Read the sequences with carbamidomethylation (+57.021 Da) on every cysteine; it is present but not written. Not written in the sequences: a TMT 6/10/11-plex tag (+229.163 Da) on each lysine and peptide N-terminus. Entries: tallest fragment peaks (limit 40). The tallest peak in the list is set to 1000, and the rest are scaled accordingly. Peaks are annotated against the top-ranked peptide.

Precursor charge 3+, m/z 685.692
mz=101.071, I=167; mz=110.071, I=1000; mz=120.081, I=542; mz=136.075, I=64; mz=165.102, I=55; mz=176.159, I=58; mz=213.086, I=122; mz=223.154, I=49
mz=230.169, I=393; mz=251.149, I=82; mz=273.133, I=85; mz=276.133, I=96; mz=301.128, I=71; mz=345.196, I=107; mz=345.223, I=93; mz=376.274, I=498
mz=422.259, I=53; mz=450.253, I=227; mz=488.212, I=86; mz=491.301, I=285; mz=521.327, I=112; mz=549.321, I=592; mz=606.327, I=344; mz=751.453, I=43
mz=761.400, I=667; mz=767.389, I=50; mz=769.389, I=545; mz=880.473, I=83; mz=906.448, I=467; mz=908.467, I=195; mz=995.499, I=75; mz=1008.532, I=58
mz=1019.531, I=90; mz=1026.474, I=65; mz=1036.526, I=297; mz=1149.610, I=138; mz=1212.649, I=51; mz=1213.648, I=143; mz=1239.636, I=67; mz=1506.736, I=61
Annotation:
- 101.071: Imm-Q
- 110.071: Imm-H
- 120.081: Imm-F
- 136.075: Imm-Y
- 213.086: PD internal
- 223.154: LH-CO internal
- 230.169: cleaved tag
- 251.149: LH internal
- 273.133: HY-CO internal
- 276.133: FQ internal
- 301.128: HY internal
- 376.274: y1+
- 422.259: a2+
- 450.253: b2+
- 488.212: PDFQ internal
- 491.301: y2+
- 521.327: a3+
- 549.321: b3+
- 606.327: y3+
- 761.400: b5+
- 769.389: y4+
- 880.473: a6+
- 906.448: y5+
- 908.467: b6+
- 1008.532: a7+
- 1019.531: y6+
- 1036.526: b7+
- 1149.610: b8+
- 1506.736: y10+
Likeliest peptide: GYVPDFQLHYDDK
Probability: 99%
Other candidates: none found
PTMs: only the fixed ones
Chemical formula: C90[13C]8H141N19[15N]2O27
Monoisotopic mass: 2054.0515 Da
Matched intensity: 90%
Backbone bonds with an ion: 10 of 12
Protein match: Peptidase metallopeptidase domain-containing protein (NEMVEDRAFT_v1g32224, A7RJ23)
Location: 248-260
Organism: Nematostella vectensis
Precursor neutral mass: 2054.054 Da

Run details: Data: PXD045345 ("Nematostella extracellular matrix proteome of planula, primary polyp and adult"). Organism(s): Nematostella vectensis. Experimental condition: material: decellularized mesoglea (extracellular matrix). Proteins were subjected to digestion with trypsin. Tandem mass spectra were obtained on Q Exactive.